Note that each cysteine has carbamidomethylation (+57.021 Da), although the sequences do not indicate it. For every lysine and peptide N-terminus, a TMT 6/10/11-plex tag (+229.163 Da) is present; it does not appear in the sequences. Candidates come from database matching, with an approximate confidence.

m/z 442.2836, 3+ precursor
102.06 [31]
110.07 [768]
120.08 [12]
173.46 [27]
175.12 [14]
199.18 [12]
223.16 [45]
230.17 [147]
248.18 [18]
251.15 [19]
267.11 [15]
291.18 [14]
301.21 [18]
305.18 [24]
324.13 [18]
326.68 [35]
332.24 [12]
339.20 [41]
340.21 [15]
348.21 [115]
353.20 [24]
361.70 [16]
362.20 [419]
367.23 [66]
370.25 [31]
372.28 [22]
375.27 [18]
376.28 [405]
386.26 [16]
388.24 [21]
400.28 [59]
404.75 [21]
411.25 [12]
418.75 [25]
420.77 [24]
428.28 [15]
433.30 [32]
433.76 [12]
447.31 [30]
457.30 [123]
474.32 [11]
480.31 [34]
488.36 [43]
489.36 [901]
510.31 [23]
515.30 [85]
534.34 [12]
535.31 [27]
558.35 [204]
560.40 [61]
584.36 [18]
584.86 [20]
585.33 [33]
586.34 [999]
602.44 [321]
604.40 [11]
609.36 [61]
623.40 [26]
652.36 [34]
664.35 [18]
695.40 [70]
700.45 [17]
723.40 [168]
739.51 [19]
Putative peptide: HLENLLK
Est. probability: 0.50
Competing matches: HIENILK (prob. 0.50)
Measured neutral mass: 1323.829 Da
Fragment ions for the first candidate: 376.28 y1 +K, 489.36 y2 +L, 602.44 y3 +L, 367.23 b1 +H, 480.31 b2 +L, 609.36 b3 +E, 305.18 b3²⁺, 723.40 b4 +N, 362.20 b4²⁺, 418.75 b5²⁺ +L, 353.20 b4-H2O²⁺, 695.40 a4, 102.06 imm E, 110.07 imm H, 230.17 intact tag

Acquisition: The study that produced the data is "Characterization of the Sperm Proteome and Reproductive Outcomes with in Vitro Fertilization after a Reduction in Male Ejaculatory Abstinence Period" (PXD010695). The sample is from Homo sapiens. Sample details: material: sperm from semen; clinical group: normal. The proteins underwent trypsin digestion. Measured on Orbitrap Fusion (HCD).